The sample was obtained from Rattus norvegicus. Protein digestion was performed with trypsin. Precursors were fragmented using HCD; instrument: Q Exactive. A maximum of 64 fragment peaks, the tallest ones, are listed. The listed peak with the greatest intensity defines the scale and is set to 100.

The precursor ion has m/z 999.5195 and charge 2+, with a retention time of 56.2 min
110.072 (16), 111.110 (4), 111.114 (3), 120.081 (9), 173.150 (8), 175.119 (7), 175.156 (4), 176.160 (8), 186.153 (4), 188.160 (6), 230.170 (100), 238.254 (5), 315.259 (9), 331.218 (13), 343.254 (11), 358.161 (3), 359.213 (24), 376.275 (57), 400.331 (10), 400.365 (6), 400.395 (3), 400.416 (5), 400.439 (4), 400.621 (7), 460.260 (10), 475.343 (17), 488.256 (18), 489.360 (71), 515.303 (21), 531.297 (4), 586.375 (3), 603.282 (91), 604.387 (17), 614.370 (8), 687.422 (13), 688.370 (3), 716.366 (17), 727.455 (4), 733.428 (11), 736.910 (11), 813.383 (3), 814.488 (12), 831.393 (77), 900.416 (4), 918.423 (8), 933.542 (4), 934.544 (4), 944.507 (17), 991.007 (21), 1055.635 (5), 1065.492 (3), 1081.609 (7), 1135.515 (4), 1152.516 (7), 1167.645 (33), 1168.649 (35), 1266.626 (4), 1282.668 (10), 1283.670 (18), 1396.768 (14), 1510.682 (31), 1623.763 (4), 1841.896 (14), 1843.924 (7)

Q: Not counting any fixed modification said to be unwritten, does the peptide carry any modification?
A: Yes. Present: a TMT 6/10/11-plex tag on the N-terminus, deamidation on N5 and a TMT 6/10/11-plex tag on K13.

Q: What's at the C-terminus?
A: Lysine, symbol K.

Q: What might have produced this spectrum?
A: (tmt)-EEDLN(deam)SFSIEDLK(tmt) (prob. 0.99)

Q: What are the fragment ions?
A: {"120.081": "imm F", "230.170": "whole tag", "331.218": "a1", "358.161": "internal EDL", "359.213": "b1", "376.275": "y1", "460.260": "a2", "488.256": "b2", "489.360": "y2", "586.375": "y3-H2O", "603.282": "b3", "604.387": "y3", "688.370": "a4", "716.366": "b4", "733.428": "y4", "813.383": "b5-H2O", "831.393": "b5", "900.416": "b6-H2O", "918.423": "b6", "933.542": "y6", "934.544": "y6 M+1", "991.007": "precursor-NH3++", "1065.492": "b7", "1152.516": "b8", "1167.645": "y8", "1168.649": "y8 M+1", "1282.668": "y9"}

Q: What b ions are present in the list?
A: b1, b2, b3, b4, b5, b6, b7 and b8.

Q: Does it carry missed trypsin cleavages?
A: No, none.

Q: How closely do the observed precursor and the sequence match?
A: Compared with the calculated m/z (999.5196), the error amounts to -0.1 ppm.

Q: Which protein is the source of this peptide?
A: Leukotriene A-4 hydrolase (Lta4h, P30349), residues 481 to 493.